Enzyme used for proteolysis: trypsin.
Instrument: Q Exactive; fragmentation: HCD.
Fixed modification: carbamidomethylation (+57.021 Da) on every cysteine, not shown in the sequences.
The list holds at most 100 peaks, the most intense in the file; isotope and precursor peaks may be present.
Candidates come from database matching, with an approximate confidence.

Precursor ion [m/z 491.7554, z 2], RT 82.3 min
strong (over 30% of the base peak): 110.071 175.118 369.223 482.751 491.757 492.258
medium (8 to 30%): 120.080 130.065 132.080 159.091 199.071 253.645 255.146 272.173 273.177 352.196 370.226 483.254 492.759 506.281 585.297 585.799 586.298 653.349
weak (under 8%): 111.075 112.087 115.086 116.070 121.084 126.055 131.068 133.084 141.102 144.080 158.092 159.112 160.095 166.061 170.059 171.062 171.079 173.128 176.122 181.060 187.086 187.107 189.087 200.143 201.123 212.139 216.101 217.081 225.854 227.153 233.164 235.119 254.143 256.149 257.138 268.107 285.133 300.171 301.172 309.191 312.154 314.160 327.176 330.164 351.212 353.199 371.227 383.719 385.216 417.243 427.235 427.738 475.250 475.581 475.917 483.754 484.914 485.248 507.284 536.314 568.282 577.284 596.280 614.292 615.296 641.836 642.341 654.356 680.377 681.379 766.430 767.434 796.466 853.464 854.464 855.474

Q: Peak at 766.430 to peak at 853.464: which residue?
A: The interval measures 87.034 and matches serine (S), residue mass 87.032.

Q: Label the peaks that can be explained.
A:
y1 +R 175.118
y2 +P 272.173
y3 +P 369.223
y4 +H 506.281
y4(2+) 253.645
y5 +F 653.349
y5(2+) 327.176
y6 +L 766.430
y6(2+) 383.719
y7 +S 853.464
y7(2+) 427.235
b2 +ES 217.081
b3 +L 330.164
b5 +FH 614.292
y1-NH3 158.092
y2-NH3 255.146
y3-H2O 351.212
y3-NH3 352.196
b2-H2O 199.071
b3-H2O 312.154
b5-H2O 596.280
a2 189.087
a5 586.298
prec-H2O(2+) 482.751
prec(2+) 491.757
SL-CO internal 173.128
SL internal 201.123
HP internal 235.119
FH-CO internal 257.138
FH internal 285.133
SLFH internal 485.248
immonium H 110.071
immonium R-NH3 112.087
immonium F 120.080
immonium H M+1 111.075
immonium F M+1 121.084
y1 M+1 176.122
y2-NH3 M+1 256.149
y2 M+1 273.177
y3-NH3 M+1 353.199
y3 M+1 370.226
y3 M+2 371.227
y7(2+) M+1 427.738
prec-H2O(2+) M+1 483.254
prec-H2O(2+) M+2 483.754
prec(2+) M+1 492.258
prec(2+) M+2 492.759
y4 M+1 507.284
b5 M+1 615.296
y5 M+1 654.356
y6 M+1 767.434

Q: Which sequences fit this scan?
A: ESLFHPPR
Probability correct: 99%

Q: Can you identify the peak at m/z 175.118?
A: m/z 175.118 represents y1, namely the last residue (R), charge 1+.

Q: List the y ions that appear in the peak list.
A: y1, y2, y3, y4, y5, y6 and y7.

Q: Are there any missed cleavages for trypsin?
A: Missed cleavages: none.